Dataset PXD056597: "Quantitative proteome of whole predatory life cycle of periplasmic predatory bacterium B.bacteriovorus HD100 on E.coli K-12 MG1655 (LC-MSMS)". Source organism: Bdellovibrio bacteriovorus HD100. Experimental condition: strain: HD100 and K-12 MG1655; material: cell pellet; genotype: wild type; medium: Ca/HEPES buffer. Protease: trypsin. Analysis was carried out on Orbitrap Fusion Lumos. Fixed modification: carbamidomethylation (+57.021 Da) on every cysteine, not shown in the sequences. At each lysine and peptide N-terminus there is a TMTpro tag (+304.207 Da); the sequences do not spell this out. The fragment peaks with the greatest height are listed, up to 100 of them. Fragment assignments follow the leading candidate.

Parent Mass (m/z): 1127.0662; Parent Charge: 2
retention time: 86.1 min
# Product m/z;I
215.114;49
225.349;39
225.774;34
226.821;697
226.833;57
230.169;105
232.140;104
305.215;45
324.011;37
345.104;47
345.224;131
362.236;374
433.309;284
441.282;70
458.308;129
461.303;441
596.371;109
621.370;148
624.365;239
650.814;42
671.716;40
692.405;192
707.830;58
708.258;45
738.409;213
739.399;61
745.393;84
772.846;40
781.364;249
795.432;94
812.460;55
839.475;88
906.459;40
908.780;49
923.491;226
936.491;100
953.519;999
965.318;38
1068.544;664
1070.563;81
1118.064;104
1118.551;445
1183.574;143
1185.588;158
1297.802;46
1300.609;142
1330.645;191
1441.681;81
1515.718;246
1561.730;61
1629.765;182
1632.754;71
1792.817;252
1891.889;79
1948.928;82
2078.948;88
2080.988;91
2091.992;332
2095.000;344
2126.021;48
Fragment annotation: [(953.519, "y8"), (1068.544, "y9"), (1118.551, "precursor-NH3(2+)"), (461.303, "b2"), (362.236, "b1"), (433.309, "a2"), (1792.817, "y15"), (1515.718, "y13"), (624.365, "b3"), (923.491, "b6"), (738.409, "b4"), (692.405, "y6"), (1330.645, "y11"), (1629.765, "y14"), (1185.588, "b8"), (621.370, "y5"), (1183.574, "y10"), (1300.609, "b9"), (345.224, "y3"), (458.308, "y4"), (596.371, "a3"), (232.140, "y2"), (1118.064, "precursor-H2O(2+)"), (936.491, "y8-NH3"), (795.432, "b5"), (839.475, "y7"), (1441.681, "y12-NH3"), (1070.563, "b7"), (1891.889, "y16"), (1632.754, "b12"), (441.282, "y4-NH3"), (1561.730, "b11"), (215.114, "y2-NH3"), (345.104, "int DDN"), (305.215, "whole tag"), (906.459, "b6-NH3")]
Proposed peptide: GVYNGQFDDNFAYLLGR 0.99
Modified residues: only the fixed ones
Chemical formula: C97[13C]7H150N24[15N]2O30
Calculated mass: 2252.1187 Da
Error: -0.4 ppm
Matched intensity: 72%
Bonds covered: 15 of 16
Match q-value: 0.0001
Organism: Bdellovibrio bacteriovorus
Precursor neutral mass: 2252.118 Da
Order not shown by the fragments: G16-R17